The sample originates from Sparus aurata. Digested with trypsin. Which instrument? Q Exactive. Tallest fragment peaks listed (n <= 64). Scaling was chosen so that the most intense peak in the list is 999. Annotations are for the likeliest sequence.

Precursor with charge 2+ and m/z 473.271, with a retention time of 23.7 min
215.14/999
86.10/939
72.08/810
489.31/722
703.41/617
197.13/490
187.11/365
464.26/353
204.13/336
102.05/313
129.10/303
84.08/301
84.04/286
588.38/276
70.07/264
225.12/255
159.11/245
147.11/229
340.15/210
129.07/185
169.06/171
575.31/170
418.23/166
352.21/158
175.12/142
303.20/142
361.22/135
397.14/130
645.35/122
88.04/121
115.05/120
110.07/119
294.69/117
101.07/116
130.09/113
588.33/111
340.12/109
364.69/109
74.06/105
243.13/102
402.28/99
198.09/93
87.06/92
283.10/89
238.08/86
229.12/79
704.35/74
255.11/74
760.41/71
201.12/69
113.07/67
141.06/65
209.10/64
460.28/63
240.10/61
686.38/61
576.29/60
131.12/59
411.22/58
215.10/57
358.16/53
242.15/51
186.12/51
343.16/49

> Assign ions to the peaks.
imm. V (72.08) | imm. E-H2O (84.04) | imm. K-NH3 (84.08) | imm. L/I (86.10) | imm. D (88.04) | a1 (102.05) | y1-H2O (129.10) | y1-NH3 (130.09) | y1 (147.11) | VS-CO internal (159.11) | VS internal (187.11) | ID-CO internal (201.12) | DV internal (215.10) | a2 (215.14) | b2-H2O (225.12) | ID internal (229.12) | b2 (243.13) | y5²⁺ (294.69) | b3-H2O (340.15) | y6²⁺ (352.21) | b3 (358.16) | y3 (402.28) | prec-H2O²⁺ (464.26) | y4 (489.31) | y5 (588.38) | y6-NH3 (686.38) | y6 (703.41)

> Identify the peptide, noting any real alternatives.
EIDVSVRK 99%

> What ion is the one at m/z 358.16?
The identity of the m/z 358.16 peak is b3: the first 3 residues (EID), charge 1+.